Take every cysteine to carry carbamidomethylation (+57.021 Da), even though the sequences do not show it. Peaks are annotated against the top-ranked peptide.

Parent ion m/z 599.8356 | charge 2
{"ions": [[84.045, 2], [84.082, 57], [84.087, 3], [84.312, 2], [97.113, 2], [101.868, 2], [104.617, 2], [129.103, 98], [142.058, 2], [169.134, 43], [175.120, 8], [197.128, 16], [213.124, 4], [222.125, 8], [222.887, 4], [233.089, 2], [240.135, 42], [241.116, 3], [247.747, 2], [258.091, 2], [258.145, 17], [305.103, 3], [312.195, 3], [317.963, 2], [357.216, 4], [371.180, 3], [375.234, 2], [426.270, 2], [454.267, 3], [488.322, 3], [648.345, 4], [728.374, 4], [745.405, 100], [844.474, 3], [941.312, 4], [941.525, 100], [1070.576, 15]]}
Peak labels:
ion	m/z
y8	941.525
y6	745.405
imm K-NH3	84.082
int. PV-CO	169.134
b2-H2O	240.135
b2	258.145
int. PV	197.128
y9	1070.576
y1	175.120
y6-NH3	728.374
y5	648.345
y7	844.474
b4	454.267
y4	488.322
b2-NH3	241.116
y3	375.234
a4	426.270
imm E-H2O	84.045
int. PC	258.091
Likeliest peptide: KEPVPCLTVR (secure)
Modified residues: only the fixed ones; Molecular formula: C52H91N15O15S; Calculated mass: 1197.6540 Da; Error: +2.2 ppm; Share of listed intensity explained: 74%; Bonds covered: 8 of 9; From protein: Metallo-beta-lactamase domain-containing protein (SMACR_07748, A0A8S8ZKY6); Protein positions: 296-305; Protein's organism: Sordaria macrospora; Observed mass: 1197.657 Da; Order not fixed by the main ion series: T8-V9

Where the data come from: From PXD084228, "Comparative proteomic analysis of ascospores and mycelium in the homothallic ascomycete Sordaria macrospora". The material is from Sordaria macrospora. Experimental condition: genotype: wild type; medium: SWG medium. Digestion of the proteins employed trypsin. Instrument used: Q Exactive HF. Fragmentation used: HCD.